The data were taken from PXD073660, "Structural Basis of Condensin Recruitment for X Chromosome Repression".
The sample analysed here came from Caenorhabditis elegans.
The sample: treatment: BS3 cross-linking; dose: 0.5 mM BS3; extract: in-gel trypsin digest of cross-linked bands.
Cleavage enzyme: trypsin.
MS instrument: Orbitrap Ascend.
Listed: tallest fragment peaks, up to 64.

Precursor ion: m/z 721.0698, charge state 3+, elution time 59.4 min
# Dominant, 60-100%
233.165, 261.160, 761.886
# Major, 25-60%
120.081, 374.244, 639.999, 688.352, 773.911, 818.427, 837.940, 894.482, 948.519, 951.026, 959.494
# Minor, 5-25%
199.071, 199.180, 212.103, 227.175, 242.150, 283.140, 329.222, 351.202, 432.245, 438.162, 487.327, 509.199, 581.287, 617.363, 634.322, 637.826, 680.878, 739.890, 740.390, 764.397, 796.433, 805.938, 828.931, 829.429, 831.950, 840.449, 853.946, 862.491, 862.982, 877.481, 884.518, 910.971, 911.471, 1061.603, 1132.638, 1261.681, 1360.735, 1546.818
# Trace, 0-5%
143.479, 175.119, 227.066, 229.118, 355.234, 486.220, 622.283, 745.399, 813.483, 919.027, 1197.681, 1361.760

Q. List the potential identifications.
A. FLILQGEVEAIALM(ox)K(cam)PTSK, probability 0.90

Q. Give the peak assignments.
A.
ion	m/z
y4	432.245
y5 +K(cam)	617.363
y6 +M(ox)	764.397
y7 +L	877.481
y8 +A	948.519
y9 +I	1061.603
y10 +A	1132.638
y11 +E	1261.681
y12 2+ +V	680.878
y13 2+ +E	745.399
y14 +G	1546.818
y14 2+	773.911
y15 2+ +Q	837.940
y16 2+ +L	894.482
y17 2+ +I	951.026
b2 +FL	261.160
b3 +I	374.244
b4 +L	487.327
y7-CH4SO	813.483
y8-CH4SO	884.518
y11-CH4SO	1197.681
y15-CH4SO 2+	805.938
y15-H2O 2+	828.931
y15-NH3 2+	829.429
y17-CH4SO 2+	919.027
a2	233.165
int LI-CO	199.180
int LI	227.175
int EV	229.118
int LQ	242.150
int ILQ	355.234
imm(F)	120.081

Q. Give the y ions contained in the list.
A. y4, y5, y6, y7, y8, y9, y10, y11, y12, y13, y14, y15, y16 and y17.